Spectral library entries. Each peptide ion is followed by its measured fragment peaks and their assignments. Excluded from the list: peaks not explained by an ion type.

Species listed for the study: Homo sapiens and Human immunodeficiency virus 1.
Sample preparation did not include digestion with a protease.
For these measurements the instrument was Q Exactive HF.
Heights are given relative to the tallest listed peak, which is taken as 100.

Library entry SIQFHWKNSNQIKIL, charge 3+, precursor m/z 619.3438
86.097: 100 (imm L/I)
173.129: 79 (a2)
110.072: 29 (imm H)
120.081: 24 (imm F)
101.071: 21 (imm Q)
87.056: 19 (imm N)
201.124: 17 (b2)
132.102: 13 (y1)
245.186: 9 (y2)
329.182: 9 (b3)
1637.879: 7 (y13-H2O)
373.281: 7 (y3)
1380.774: 7 (y11)
1655.897: 7 (y13)
1856.011: 7 (prec)
1527.842: 6 (y12)
1483.739: 6 (b12)
242.187: 6 (internal IK)
285.135: 6 (internal FH)
1370.662: 5 (b11)
1455.750: 5 (a12)
1466.718: 4 (b12-NH3)
413.193: 4 (internal QFH)
1353.632: 4 (b11-NH3)
How sure: very high, 99%

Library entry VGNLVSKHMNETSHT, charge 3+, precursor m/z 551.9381
129.102: 100 (a2)
1554.728: 51 (y14)
1270.580: 48 (y11)
1084.478: 39 (y9)
956.386: 37 (y8)
1171.510: 34 (y10)
271.139: 34 (b3)
1252.570: 22 (y11-H2O)
1383.664: 19 (y12)
200.139: 16 (internal NL-CO)
1153.502: 14 (y10-H2O)
157.097: 13 (b2)
384.223: 13 (b4)
688.288: 12 (y6)
285.155: 12 (internal GNL)
819.328: 12 (y7)
257.124: 10 (y2)
1497.708: 10 (y13)
938.375: 9 (y8-H2O)
239.114: 8 (y2-H2O)
216.134: 8 (internal SK)
228.134: 6 (internal NL)
344.156: 6 (y3)
326.145: 5 (y3-H2O)
How sure: very high, 99%